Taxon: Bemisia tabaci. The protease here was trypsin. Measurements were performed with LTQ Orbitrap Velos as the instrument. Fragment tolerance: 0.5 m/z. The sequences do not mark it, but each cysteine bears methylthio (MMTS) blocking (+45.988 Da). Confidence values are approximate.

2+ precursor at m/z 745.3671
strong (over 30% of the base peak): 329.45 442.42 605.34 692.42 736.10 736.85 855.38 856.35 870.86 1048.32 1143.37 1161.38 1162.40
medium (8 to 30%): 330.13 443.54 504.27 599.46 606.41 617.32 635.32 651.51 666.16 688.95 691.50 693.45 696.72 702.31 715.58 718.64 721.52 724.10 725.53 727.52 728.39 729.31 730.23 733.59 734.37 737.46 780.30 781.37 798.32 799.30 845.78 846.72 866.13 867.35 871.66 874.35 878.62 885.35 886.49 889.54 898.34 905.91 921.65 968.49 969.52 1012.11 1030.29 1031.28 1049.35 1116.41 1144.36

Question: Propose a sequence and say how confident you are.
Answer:
1. SATDFLYSYLPGR | 0.99

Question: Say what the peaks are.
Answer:
442.42 → y4
443.54 → y4 13C
504.27 → b5-H2O
605.34 → y5
606.41 → y5 13C
617.32 → b6-H2O
635.32 → b6
692.42 → y6
693.45 → y6 13C
736.10 → precursor-H2O++
780.30 → b7-H2O
781.37 → b7-H2O 13C
798.32 → b7
799.30 → b7 13C
855.38 → y7
856.35 → y7 13C
885.35 → b8
886.49 → b8 13C
968.49 → y8
969.52 → y8 13C
1048.32 → b9
1049.35 → b9 13C
1161.38 → b10
1162.40 → b10 13C

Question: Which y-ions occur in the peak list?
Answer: y4, y5, y6, y7 and y8.